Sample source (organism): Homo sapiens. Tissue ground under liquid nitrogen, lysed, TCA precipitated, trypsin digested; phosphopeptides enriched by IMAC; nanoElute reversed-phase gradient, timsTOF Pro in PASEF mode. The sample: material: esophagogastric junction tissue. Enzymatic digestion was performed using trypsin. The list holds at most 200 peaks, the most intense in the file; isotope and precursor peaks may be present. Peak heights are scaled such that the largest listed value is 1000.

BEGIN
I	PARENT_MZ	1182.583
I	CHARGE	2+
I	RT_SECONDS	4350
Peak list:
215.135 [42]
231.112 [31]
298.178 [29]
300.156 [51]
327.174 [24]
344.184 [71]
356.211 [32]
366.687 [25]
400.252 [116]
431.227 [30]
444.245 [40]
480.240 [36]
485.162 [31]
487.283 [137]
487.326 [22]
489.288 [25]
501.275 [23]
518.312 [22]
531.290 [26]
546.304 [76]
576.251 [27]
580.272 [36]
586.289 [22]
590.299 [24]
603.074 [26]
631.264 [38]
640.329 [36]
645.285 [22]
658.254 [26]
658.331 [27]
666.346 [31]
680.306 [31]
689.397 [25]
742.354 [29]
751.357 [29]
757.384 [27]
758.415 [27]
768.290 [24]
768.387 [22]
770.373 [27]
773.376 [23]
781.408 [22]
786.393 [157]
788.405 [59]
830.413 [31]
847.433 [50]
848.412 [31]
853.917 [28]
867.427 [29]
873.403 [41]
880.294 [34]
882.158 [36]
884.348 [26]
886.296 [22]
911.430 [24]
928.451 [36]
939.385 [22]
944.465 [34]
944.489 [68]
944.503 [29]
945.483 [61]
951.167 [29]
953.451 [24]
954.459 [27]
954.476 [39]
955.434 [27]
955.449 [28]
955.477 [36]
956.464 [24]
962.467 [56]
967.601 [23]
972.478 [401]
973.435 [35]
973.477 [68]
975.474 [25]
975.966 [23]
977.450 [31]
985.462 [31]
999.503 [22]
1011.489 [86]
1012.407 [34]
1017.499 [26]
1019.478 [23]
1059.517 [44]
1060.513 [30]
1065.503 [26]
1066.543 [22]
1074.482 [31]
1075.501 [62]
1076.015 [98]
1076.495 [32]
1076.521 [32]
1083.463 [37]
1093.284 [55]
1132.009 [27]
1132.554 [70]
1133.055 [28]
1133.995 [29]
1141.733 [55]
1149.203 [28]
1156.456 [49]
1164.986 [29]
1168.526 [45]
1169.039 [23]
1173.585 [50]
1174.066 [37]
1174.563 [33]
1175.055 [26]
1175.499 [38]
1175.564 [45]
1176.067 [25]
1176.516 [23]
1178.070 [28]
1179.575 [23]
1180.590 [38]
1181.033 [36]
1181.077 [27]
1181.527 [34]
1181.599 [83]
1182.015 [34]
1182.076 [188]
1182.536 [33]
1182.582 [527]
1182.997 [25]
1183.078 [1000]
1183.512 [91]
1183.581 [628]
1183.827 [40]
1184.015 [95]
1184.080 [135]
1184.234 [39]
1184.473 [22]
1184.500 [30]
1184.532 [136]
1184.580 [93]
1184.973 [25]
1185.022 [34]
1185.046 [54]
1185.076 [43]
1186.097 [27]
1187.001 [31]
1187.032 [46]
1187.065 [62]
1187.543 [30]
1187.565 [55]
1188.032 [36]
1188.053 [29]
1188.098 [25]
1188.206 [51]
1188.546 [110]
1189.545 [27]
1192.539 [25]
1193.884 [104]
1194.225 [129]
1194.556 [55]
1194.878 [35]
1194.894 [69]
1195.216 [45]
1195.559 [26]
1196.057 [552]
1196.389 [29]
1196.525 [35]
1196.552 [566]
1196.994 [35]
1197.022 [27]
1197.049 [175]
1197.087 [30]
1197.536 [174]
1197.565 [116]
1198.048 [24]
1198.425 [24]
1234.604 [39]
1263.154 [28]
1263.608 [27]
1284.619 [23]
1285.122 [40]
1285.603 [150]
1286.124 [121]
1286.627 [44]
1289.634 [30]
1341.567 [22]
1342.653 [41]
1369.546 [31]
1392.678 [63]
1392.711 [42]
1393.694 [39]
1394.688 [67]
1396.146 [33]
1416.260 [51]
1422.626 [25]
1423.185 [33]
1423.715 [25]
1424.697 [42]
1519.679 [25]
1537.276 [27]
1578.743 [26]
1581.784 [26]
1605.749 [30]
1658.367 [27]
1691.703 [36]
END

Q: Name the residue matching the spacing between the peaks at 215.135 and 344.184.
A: The peaks are 129.049 apart, matching glutamate (E) with residue mass 129.043.

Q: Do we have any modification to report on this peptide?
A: Yes, carbamidomethylation on C14.

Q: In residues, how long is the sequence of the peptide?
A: 21 amino acid residues.

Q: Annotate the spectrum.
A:
400.252 → y4+
487.283 → y5+ +S
847.433 → y8+ +C(cam)SI
1132.554 → y11+ +GDI
1392.678 → y13+ +PY
1578.743 → y14+ +W
853.917 → y15++ +Q
1075.501 → y19++
215.135 → b2+ +TL
344.184 → b3+ +E
658.331 → b6+ +VTN
786.393 → b7+ +Q
972.478 → b8+ +W
1289.634 → b11+ +PYG
830.413 → y8-NH3+
640.329 → b6-H2O+
768.387 → b7-H2O+
954.476 → b8-H2O+
955.449 → b8-NH3+
1173.585 → p-H2O++
1174.066 → p-NH3++
1182.582 → p++
955.477 → b8-H2O+ isotope
973.477 → b8+ isotope
1174.563 → p-NH3++ isotope
1175.055 → p-NH3++ 2nd isotope
1175.564 → p-NH3++ 3rd isotope
1183.078 → p++ isotope
1183.581 → p++ 2nd isotope
1184.080 → p++ 3rd isotope

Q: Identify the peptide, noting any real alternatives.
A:
* TLEVTNQWPYGDIC(cam)SISPVGK | very strong

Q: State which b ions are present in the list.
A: b2, b3, b6, b7, b8 and b11.

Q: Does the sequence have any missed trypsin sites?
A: Zero.